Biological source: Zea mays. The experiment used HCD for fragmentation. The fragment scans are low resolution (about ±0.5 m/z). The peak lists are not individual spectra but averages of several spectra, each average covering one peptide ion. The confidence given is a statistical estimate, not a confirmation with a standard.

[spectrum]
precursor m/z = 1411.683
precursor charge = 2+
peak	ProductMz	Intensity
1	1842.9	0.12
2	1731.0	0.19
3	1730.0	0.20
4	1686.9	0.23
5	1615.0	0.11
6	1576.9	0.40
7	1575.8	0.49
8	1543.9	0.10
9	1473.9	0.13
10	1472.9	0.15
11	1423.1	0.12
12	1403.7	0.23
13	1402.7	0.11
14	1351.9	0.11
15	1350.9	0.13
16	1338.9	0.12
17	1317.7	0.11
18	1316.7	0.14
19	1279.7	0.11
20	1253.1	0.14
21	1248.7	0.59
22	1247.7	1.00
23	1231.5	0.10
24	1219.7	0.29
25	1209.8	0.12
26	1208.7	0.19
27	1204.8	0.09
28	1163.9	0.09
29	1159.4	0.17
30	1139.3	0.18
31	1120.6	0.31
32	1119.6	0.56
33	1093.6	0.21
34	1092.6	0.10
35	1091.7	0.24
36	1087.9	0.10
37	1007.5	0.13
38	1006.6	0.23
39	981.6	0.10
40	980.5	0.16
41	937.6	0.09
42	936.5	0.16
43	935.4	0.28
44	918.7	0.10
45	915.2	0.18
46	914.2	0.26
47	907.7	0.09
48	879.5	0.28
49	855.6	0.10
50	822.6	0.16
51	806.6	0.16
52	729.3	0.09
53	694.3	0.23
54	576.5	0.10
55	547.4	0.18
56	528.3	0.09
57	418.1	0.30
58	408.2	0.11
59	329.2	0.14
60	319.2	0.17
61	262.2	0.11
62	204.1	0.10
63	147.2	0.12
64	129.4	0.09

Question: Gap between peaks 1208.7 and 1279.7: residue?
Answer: The observed gap, 71.0, agrees with the residue mass of alanine (A), 71.0.

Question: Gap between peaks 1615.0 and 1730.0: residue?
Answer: For a gap of 115.0, the match is aspartate (D), with residue mass 115.0.

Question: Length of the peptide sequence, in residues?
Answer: 28 residues long.

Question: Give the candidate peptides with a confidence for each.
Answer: GRDGGTYVEAIQPGAAADLTGQFEVGDK
Confidence in the match: 99%
Alternatives: nothing close

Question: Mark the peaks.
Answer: y1 at 147.2 | y2 at 262.2 | y3 at 319.2 | b3 at 329.2 | y5 at 547.4 | y6 at 694.3 | b8 at 806.6 | y8 at 879.5 | b9 at 935.4 | b9 isotope at 936.5 | y9 at 980.5 | y9 isotope at 981.6 | b10 at 1006.6 | b10 isotope at 1007.5 | a11 at 1091.7 | y10 at 1093.6 | b11 at 1119.6 | b11 isotope at 1120.6 | y11 at 1208.7 | y11 isotope at 1209.8 | a12 at 1219.7 | b12 at 1247.7 | b12 isotope at 1248.7 | y12 at 1279.7 | a13 at 1316.7 | b27(2+) at 1338.9 | y13 at 1350.9 | y13 isotope at 1351.9 | precursor-H2O(2+) at 1402.7 | b15 at 1472.9 | b15 isotope at 1473.9 | b16 at 1543.9 | y16 at 1575.8 | y16 isotope at 1576.9 | b17 at 1615.0 | y17-NH3 at 1686.9 | b18 at 1730.0 | b18 isotope at 1731.0 | b19 at 1842.9

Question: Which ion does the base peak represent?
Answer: m/z 1247.7 represents b12, namely the first 12 residues (GRDGGTYVEAIQ), charge 1+.

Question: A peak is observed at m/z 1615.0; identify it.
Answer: Assignment for m/z 1615.0: b17, i.e. the first 17 residues (GRDGGTYVEAIQPGAAA), charge 1+.

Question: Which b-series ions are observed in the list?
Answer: b3, b8, b9, b10, b11, b12, b15, b16, b17, b18, b19 and b27.